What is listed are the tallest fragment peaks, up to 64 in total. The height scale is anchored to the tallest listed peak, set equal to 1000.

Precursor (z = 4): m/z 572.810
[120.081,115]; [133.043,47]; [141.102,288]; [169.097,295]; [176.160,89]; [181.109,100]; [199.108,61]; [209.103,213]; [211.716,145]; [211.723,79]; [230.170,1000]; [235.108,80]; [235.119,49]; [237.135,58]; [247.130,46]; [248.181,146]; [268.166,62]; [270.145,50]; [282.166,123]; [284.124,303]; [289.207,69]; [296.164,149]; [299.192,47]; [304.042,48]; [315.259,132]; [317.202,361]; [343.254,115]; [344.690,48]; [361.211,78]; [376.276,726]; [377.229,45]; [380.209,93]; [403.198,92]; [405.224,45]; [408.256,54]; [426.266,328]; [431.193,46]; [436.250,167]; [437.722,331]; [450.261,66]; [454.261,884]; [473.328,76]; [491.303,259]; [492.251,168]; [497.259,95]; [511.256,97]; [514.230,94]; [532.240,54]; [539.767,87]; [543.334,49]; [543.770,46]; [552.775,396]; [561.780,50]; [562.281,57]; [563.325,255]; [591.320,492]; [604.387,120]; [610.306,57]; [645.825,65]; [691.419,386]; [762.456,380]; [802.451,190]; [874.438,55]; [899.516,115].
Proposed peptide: [+229.1629]-SHHPADFTPAVHASLDK[+229.1629]
Confidence: confident, 99%
Close rivals: -
Modified residues: a TMT 6/10/11-plex tag on the N-terminus and a TMT 6/10/11-plex tag on K17; Elemental formula: C97[13C]8H160N26[15N]2O29; Monoisotopic mass: 2287.2115 Da; Cleavages seen: 16 of 16; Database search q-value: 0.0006; Neutral mass: 2287.211 Da; Peptide ends: one end was not made by the enzyme; Order taken from the database: none
Annotation:
ion	m/z
imm(F)	120.08
internal PA-CO	141.10
internal PA	169.10
internal HA-CO	181.11
internal TP	199.11
internal HA	209.10
whole tag	230.17
internal HP	235.12
internal VH	237.14
internal PAV	268.17
internal TPA	270.15
internal PAD	284.12
a1+	289.21
b3++	296.16
b1+	317.20
b4++	344.69
y1+	376.28
b5++	380.21
internal PAVH	405.22
a2+	426.27
internal PADF	431.19
b2-H2O+	436.25
b6++	437.72
y6++	450.26
b2+	454.26
y2+	491.30
b7++	511.26
internal PADFT	532.24
b8-H2O++	552.78
b8++	561.78
b14+++	562.28
a3+	563.33
b3+	591.32
y3+	604.39
b9++	610.31
b10++	645.83
y4+	691.42
y5+	762.46
b6+	874.44
y6+	899.52

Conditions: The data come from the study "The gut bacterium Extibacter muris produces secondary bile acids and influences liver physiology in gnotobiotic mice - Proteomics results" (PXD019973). Species sampled: Mus musculus. Experimental condition: material: liver. Peptides were generated by digestion with trypsin. Mass spectrometer: Q Exactive HF.